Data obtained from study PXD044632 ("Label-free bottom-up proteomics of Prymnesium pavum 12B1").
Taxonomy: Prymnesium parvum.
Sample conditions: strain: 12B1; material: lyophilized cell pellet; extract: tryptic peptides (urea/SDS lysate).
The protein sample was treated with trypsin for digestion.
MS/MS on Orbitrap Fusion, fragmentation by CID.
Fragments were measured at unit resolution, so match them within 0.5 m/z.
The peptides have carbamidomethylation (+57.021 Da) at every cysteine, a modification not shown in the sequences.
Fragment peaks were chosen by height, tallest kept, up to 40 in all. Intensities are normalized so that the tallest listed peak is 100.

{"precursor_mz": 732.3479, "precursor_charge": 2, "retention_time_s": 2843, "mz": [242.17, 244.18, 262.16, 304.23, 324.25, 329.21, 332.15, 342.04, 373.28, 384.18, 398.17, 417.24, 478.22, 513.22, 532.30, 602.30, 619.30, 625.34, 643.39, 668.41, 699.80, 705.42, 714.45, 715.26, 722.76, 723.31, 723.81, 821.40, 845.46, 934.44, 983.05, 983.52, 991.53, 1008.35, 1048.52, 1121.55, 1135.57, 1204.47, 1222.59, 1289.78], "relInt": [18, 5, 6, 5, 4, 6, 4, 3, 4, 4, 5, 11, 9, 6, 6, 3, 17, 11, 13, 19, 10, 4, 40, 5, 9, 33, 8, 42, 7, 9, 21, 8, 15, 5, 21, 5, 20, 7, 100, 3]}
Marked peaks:
- y2 +ER, 304.23
- y3 +I, 417.24
- y4 +D, 532.30
- y5 +S, 619.30
- y7 +SD, 821.40
- y8 +L, 934.44
- y9 +G, 991.53
- y10 +G, 1048.52
- y11 +S, 1135.57
- y12 +S, 1222.59
- b2 +IQ, 242.17
- b3 +S, 329.21
- b7, 643.39
- b9 +SD, 845.46
- b13, 1289.78
- y5-NH3, 602.30
- y12-H2O, 1204.47
- b4-H2O, 398.17
- b6-NH3, 513.22
- b7-H2O, 625.34
- p-H2O++, 723.31
Suggested sequence: IQSSGGLSDSDIER
Reliability: firm
Modifications: none | Chemical formula: C58H98N18O26 | Monoisotopic mass: 1462.6900 Da | Error: -6.0 ppm | Explained intensity: 67% | Protein match: Uncharacterized protein (AB1Y20_008912, A0AB34K312) | Protein positions: 534-547 | Residues whose order the peaks leave open: I1-Q2, S8-D9